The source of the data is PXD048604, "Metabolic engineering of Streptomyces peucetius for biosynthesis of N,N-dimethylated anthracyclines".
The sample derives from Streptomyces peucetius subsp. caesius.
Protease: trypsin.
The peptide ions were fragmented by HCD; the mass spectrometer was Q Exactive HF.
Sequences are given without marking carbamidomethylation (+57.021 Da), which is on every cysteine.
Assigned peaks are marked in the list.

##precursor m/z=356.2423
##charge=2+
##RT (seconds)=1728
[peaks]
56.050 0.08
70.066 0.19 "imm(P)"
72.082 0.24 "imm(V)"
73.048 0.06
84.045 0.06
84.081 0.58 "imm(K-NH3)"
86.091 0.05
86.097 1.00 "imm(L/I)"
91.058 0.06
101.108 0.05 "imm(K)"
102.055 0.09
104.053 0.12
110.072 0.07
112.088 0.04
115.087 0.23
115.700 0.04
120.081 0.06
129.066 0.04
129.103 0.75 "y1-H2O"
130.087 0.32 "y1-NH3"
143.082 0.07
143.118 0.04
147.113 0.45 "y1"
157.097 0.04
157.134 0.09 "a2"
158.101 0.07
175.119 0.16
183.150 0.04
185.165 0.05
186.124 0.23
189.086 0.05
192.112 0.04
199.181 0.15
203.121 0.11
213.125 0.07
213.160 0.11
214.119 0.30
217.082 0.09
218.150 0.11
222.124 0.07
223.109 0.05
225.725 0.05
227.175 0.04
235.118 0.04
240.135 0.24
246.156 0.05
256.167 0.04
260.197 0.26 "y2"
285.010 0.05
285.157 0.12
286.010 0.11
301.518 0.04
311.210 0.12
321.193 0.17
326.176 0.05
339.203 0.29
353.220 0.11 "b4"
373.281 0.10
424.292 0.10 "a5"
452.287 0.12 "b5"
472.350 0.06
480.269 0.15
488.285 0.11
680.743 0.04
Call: ALPAVLK (confidence 35%); alternatively VGVPVLK (confidence 25%); alternatively anything else (confidence 40%)
Different peptides fit this precursor.
Measured neutral mass: 710.470 Da